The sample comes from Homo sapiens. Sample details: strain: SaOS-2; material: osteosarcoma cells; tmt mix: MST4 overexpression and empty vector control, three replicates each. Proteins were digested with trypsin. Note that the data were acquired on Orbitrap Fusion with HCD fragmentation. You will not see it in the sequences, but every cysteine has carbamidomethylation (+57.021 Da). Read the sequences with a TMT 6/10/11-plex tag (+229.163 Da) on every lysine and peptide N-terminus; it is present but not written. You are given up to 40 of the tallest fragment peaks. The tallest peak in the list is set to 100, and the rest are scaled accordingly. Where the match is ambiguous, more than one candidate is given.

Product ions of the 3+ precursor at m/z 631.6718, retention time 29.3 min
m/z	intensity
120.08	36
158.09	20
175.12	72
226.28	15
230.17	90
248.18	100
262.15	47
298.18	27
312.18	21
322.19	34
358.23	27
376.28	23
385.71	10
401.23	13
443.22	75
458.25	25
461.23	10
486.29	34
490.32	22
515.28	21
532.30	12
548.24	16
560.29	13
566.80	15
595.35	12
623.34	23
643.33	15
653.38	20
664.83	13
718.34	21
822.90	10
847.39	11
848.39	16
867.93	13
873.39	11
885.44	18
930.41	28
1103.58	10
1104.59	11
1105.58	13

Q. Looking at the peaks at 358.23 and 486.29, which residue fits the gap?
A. The residue matching the gap of 128.06 is glutamine (Q), residue mass 128.06.

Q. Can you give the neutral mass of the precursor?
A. The m/z less the proton mass (1.00728), all multiplied by 3, is 1891.994 Da.

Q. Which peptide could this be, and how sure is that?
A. QQHFDVQQYNK
Certainty: secure

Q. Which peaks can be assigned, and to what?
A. 120.08 = imm(F), 230.17 = whole tag, 312.18 = b3 2+, 358.23 = b1, 376.28 = y1, 385.71 = b4 2+, 443.22 = b5 2+, 486.29 = b2, 490.32 = y2, 595.35 = a3, 623.34 = b3, 653.38 = y3, 885.44 = b5, 1105.58 = y7-H2O

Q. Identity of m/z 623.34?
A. m/z 623.34 is assigned as b3, that is, the first 3 residues (QQH), charge 1+.

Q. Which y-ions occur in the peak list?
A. y1, y2 and y3.

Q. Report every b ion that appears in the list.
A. b1, b2, b3, b4 and b5.

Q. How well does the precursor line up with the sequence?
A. The deviation from the calculated m/z of 631.6722 is -0.6 ppm.